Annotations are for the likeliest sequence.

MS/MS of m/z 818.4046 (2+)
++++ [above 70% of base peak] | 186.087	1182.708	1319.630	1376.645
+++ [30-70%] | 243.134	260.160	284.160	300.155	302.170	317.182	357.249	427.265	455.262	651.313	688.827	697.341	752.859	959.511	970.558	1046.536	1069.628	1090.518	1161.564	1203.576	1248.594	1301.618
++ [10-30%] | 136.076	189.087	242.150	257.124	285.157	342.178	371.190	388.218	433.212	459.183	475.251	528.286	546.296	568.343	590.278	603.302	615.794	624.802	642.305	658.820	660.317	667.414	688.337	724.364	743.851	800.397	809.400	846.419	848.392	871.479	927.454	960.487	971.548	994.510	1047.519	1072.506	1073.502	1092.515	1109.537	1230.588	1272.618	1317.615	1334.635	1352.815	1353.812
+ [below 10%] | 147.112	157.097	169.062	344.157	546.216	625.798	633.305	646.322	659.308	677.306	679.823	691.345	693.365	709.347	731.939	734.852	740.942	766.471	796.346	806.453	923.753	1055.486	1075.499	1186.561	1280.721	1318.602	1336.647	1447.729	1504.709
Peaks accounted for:
m/z 260.160: y2+ +QL
m/z 317.182: y3+ +G
m/z 388.218: y4+ +A
m/z 475.251: y5+ +S
m/z 590.278: y6+ +D
m/z 677.306: y7+ +S
m/z 927.454: y9+ +HI
m/z 1090.518: y10+ +Y
m/z 1334.635: y12+ +ML
m/z 1447.729: y13+ +I
m/z 724.364: y13++
m/z 189.087: b2+ +ST
m/z 302.170: b3+ +I
m/z 433.212: b4+ +M
m/z 546.296: b5+ +L
m/z 846.419: b7+ +YH
m/z 959.511: b8+ +I
m/z 1046.536: b9+ +S
m/z 1161.564: b10+ +D
m/z 1248.594: b11+ +S
m/z 624.802: b11++
m/z 1319.630: b12+ +A
m/z 660.317: b12++
m/z 1376.645: b13+ +G
m/z 688.827: b13++
m/z 1504.709: b14+ +Q
m/z 752.859: b14++
m/z 242.150: y2-H2O+
m/z 243.134: y2-NH3+
m/z 300.155: y3-NH3+
m/z 371.190: y4-NH3+
m/z 659.308: y7-H2O+
m/z 1072.506: y10-H2O+
m/z 1073.502: y10-NH3+
m/z 1186.561: y11-NH3+
m/z 1317.615: y12-NH3+
m/z 658.820: y12-H2O++
m/z 284.160: b3-H2O+
m/z 528.286: b5-H2O+
m/z 691.345: b6-H2O+
m/z 1230.588: b11-H2O+
m/z 615.794: b11-H2O++
m/z 1301.618: b12-H2O+
m/z 651.313: b12-H2O++
m/z 679.823: b13-H2O++
m/z 743.851: b14-H2O++
m/z 809.400: prec-H2O++
m/z 186.087: int. GQ
m/z 257.124: int. AGQ
m/z 344.157: int. SAGQ
m/z 136.076: Y immonium
Peptide matches: {"STIMLYHISDSAGQL": "99%"}
Modified residues: none | Formula: C71H114N18O24S | Theoretical neutral mass: 1634.7974 Da | Matched intensity: 64% | Bond coverage: 13 of 14 | Observed mass: 1634.795 Da

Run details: The biological material was derived from Homo sapiens. Which fragmentation method? HCD.